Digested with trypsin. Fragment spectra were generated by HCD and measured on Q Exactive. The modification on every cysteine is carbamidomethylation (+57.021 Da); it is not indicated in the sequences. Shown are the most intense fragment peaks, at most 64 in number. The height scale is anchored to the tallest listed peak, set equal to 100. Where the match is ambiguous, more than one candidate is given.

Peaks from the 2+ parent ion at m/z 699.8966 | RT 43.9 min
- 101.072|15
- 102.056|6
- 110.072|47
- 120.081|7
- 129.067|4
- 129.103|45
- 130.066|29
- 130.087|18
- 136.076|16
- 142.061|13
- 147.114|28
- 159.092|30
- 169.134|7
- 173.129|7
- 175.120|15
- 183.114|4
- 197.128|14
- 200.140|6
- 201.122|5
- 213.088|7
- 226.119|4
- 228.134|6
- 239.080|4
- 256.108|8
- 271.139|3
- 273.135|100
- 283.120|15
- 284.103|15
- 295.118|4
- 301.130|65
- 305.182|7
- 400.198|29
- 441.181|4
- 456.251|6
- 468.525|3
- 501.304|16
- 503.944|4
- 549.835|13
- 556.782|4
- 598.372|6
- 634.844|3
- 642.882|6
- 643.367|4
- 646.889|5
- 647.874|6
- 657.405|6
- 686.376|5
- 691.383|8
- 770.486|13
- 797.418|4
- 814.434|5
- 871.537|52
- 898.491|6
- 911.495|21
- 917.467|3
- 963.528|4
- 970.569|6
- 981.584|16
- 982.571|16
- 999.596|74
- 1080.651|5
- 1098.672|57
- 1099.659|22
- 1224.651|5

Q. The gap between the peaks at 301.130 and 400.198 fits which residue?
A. Observed difference: 99.068. Matching residue: valine (V). Residue mass: 99.068.

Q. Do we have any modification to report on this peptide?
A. The answer is no.

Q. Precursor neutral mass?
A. 1397.779 Da, which is the difference m/z − 1.00728 multiplied by 2.

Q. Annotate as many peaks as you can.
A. 147.114 is y1; 305.182 is y3; 501.304 is y5; 657.405 is y6; 770.486 is y7; 871.537 is y8; 999.596 is y9; 1098.672 is y10; 549.835 is y10++; 301.130 is b2; 400.198 is b3; 898.491 is b7; 129.103 is y1-H2O; 130.087 is y1-NH3; 200.140 is y2-H2O; 201.122 is y2-NH3; 981.584 is y9-H2O; 982.571 is y9-NH3; 1080.651 is y10-H2O; 283.120 is b2-H2O; 284.103 is b2-NH3; 273.135 is a2; 691.383 is precursor-NH3++; 169.134 is internal-PV-CO; 197.128 is internal-PV; 228.134 is internal-VQ; 101.072 is immonium Q; 159.092 is immonium W

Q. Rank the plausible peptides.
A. NWVQTLRPVSAK
ID confidence: near certain, 99%

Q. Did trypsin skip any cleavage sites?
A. Missed sites: 0.

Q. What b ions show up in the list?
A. b2, b3 and b7.

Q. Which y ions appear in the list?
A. y1, y3, y5, y6, y7, y8, y9 and y10.